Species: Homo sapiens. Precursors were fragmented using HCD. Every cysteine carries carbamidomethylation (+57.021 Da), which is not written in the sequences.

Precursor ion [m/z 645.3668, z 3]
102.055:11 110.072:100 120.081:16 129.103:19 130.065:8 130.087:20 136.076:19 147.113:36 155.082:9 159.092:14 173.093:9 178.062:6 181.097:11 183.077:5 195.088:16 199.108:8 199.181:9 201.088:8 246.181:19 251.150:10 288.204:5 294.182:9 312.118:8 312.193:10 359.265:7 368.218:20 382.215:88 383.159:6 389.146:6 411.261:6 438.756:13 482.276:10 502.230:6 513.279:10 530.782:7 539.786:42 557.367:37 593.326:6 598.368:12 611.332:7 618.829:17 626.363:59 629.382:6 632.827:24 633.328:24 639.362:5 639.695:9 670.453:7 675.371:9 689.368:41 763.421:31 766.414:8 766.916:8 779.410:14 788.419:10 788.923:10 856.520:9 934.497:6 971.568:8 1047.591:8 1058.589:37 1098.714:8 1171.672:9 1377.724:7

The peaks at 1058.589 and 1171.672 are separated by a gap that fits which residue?
The spacing comes out at 113.083. That corresponds to leucine or isoleucine (L/I), residue mass 113.084.

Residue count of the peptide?
It contains 16 residues.

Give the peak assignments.
immonium E: 102.055
immonium H: 110.072
y_1-H2O: 129.103
y_1-NH3: 130.087
y_1: 147.113
immonium W: 159.092
int PT-H2O: 181.097
int PT: 199.108
y_2: 246.181
int IH: 251.150
int LPT-H2O: 294.182
int LPT: 312.193
y_3: 359.265
b_6 2+: 382.215
int SDW: 389.146
int PTLV: 411.261
b_7 2+: 438.756
b_8 2+: 482.276
int ISDW: 502.230
b_4: 513.279
b_9-H2O 2+: 530.782
b_9 2+: 539.786
y_5: 557.367
a_5: 598.368
b_5: 626.363
b_10 2+: 632.827
b_10 2+ 13C: 633.328
p-H2O 3+: 639.362
p-NH3 3+: 639.695
y_6: 670.453
b_11 2+: 689.368
b_6: 763.421
b_13-H2O 2+: 779.410
b_13 2+: 788.419
b_13 2+ 13C: 788.923
y_9: 1058.589
y_10: 1171.672
b_11: 1377.724

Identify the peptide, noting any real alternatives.
NRELIHISDWLPTLVK
Confidence: very strong, 99%